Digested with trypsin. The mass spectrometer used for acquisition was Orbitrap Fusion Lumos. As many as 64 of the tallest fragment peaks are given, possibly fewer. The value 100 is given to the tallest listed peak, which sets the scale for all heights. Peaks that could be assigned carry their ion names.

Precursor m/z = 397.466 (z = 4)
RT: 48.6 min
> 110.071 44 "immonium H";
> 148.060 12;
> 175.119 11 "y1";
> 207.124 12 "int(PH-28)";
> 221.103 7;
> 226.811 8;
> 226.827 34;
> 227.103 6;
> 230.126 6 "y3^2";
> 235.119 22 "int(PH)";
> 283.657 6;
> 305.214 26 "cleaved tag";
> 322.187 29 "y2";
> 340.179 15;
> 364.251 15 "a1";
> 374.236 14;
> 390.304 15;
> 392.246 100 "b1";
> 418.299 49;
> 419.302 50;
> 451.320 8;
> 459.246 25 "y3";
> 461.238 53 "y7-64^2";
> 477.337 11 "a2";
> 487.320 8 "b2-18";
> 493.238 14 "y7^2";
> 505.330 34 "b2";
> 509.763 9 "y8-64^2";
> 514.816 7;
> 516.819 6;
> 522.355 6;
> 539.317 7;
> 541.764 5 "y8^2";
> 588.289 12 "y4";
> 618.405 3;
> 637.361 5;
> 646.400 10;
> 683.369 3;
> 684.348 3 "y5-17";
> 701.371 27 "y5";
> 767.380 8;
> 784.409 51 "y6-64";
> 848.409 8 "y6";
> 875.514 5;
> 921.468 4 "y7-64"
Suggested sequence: [TMTpro]-SIPHM[Oxidation]LEHFR (almost certain, 99%)
PTMs: a TMTpro tag on the N-terminus and oxidation on M5; Bond coverage: 9 of 9; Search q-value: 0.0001; Observed mass: 1585.835 Da; Order not fixed by the main ion series: none